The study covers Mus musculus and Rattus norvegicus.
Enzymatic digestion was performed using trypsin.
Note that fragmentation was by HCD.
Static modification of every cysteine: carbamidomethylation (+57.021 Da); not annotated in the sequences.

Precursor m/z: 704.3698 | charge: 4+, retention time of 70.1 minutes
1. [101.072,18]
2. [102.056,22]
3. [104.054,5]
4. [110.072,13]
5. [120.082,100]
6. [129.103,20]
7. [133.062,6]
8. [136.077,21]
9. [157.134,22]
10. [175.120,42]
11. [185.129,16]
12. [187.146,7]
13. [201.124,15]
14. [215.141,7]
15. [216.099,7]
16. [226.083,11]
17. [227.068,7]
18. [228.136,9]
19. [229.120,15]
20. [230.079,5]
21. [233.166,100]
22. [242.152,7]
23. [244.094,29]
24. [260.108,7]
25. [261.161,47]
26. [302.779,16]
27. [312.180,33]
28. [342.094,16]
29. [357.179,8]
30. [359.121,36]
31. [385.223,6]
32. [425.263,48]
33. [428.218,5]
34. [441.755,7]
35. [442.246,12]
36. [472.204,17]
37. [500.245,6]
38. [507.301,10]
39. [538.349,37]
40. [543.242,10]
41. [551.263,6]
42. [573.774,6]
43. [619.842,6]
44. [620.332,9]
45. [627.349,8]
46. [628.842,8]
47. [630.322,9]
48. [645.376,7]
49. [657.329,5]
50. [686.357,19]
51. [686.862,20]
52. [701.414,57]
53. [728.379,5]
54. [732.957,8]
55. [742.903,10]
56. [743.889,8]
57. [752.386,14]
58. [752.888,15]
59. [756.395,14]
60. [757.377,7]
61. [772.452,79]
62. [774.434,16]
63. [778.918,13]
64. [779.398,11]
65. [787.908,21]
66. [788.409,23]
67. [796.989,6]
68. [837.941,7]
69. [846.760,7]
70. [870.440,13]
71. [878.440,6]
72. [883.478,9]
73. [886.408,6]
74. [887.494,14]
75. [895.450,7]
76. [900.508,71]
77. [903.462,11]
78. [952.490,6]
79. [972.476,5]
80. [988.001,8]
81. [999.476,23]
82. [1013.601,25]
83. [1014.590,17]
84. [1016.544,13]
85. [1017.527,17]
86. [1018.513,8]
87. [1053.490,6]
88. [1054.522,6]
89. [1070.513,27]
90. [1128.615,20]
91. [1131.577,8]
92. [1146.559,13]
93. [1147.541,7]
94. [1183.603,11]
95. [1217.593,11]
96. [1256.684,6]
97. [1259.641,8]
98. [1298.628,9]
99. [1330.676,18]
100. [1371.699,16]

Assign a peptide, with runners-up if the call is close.
IFLDRLEENEAIDQDLQAYILHR
Chance of being right: 99%
Not ruled out: none close

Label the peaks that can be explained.
  101.072 imm Q
  102.056 imm E
  110.072 imm H
  120.082 imm F
  136.077 imm Y
  157.134 AI-CO internal
  175.120 y1
  185.129 AI internal
  201.124 LD-CO internal
  216.099 EN-CO internal
  226.083 EN-H2O internal
  229.120 LD internal
  233.166 a2
  242.152 LQ internal
  244.094 EN internal
  261.161 b2
  312.180 y2
  357.179 IDQ internal
  359.121 DQD internal
  385.223 LDR internal
  425.263 y3
  428.218 NEAI internal
  442.246 y7-NH3(2+)
  472.204 IDQD internal
  507.301 y8(2+)
  538.349 y4
  619.842 y10-H2O(2+)
  620.332 y10-NH3(2+)
  628.842 y10(2+)
  630.322 b10(2+)
  645.376 b5
  657.329 b11-NH3(2+)
  686.357 y11(2+)
  686.862 y11(2+) 13C
  701.414 y5
  742.903 y12(2+)
  772.452 y6
  883.478 y7-NH3
  887.494 b7
  900.508 y7
  1013.601 y8
  1016.544 b8
  1128.615 y9
  1256.684 y10
  1259.641 b10
  1330.676 b11
  1371.699 y11

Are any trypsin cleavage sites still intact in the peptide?
The number of missed sites is 1: after R5.

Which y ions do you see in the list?
y1, y2, y3, y4, y5, y6, y7, y8, y9, y10, y11 and y12.

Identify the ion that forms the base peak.
m/z 120.082 = imm F; the immonium ion of phenylalanine.

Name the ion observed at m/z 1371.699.
At m/z 1371.699: y11, corresponding to the last 11 residues (DQDLQAYILHR), charge 1+.